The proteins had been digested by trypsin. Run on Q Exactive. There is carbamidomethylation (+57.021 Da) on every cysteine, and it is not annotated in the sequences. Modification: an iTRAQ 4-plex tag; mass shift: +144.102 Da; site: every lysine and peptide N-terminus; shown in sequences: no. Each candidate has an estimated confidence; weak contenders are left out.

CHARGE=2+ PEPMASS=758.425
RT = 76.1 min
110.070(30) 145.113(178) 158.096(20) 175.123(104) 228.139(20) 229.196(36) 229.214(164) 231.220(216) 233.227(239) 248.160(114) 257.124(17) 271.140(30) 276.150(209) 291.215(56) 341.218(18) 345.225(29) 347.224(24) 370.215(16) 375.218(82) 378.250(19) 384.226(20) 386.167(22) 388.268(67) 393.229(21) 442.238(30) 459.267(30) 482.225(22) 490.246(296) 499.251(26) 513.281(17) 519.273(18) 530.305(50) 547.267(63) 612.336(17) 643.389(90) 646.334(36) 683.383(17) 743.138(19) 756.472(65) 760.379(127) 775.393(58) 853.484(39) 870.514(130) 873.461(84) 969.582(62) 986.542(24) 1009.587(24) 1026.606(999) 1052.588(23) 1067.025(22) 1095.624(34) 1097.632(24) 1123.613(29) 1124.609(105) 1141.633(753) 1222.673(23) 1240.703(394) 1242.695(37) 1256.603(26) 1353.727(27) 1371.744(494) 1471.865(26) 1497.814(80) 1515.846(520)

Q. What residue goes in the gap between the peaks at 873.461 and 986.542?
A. Observed 113.081, residue mass 113.084, matched to leucine or isoleucine (L/I).

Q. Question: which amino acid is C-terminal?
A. R, that is, arginine.

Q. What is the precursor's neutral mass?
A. The expression (m/z − 1.00728) × 2 evaluates to 1514.835 Da.

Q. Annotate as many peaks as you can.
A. {"y3": 345.225, "y4": 459.267, "y5": 530.305, "y6": 643.389, "y7": 756.472, "y8": 870.514, "y9": 969.582, "y10": 1026.606, "y11": 1141.633, "y12": 1240.703, "b1": 276.150, "b2": 375.218, "b3": 490.246, "b4": 547.267, "b5": 646.334, "b6": 760.379, "b7": 873.461, "b8": 986.542, "y4-NH3": 442.238, "y5-NH3": 513.281, "y8-NH3": 853.484, "y10-NH3": 1009.587, "y11-NH3": 1124.609, "y12-NH3++": 612.336, "a2": 347.224, "a4": 519.273, "precursor": 1515.846, "int(ANA)": 257.124, "int(GVN)": 271.140, "int(NIL)": 341.218, "int(GVNI)": 384.226, "int(N[+0.9840]GVN)": 386.167}

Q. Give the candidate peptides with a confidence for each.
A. MVN[+0.9840]GVNILANAVR (99%)

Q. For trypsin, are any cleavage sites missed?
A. No site was missed.

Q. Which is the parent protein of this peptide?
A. Chaperonin GroEL (groEL, P29842), residues 16 to 28; it is shared, with other genes numbering 1.

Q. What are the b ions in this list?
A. b1, b2, b3, b4, b5, b6, b7 and b8.